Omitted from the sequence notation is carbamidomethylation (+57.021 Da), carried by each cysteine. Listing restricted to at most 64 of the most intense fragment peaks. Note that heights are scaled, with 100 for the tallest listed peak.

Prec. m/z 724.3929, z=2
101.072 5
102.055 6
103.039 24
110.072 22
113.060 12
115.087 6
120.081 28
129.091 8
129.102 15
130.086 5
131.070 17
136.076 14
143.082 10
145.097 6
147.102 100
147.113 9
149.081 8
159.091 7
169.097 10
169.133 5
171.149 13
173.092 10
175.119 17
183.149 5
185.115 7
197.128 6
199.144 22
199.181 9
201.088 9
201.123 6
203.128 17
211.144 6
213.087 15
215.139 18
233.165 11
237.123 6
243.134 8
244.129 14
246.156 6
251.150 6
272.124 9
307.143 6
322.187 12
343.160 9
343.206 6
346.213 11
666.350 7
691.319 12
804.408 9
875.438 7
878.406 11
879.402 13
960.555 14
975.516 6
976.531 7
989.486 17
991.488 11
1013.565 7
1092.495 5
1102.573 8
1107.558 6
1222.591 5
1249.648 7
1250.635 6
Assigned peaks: 120.081 imm F, 171.149 a(2), 175.119 y(1), 199.144 b(2), 246.156 y(2), 343.206 y(3), 346.213 b(3), 666.350 y(12)-NH3^2, 691.319 y(6), 804.408 y(7), 875.438 y(8), 989.486 y(9), 1102.573 y(10), 1249.648 y(11)
Interpretation: VVFINALCSTPAR [firm]
PTMs: only the fixed ones
Explained intensity: 23%
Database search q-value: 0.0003
Protein match: EML-like second beta-propeller domain-containing protein (CHLRE_06g303400v5, A0A2K3DR49)
Organism: Chlamydomonas reinhardtii
Observed mass: 1446.771 Da
Stretches of unproven order: C8-T10

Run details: Sample from Chlamydomonas reinhardtii. Proteins were digested with trypsin. Precursors were fragmented using HCD; instrument: Q Exactive HF.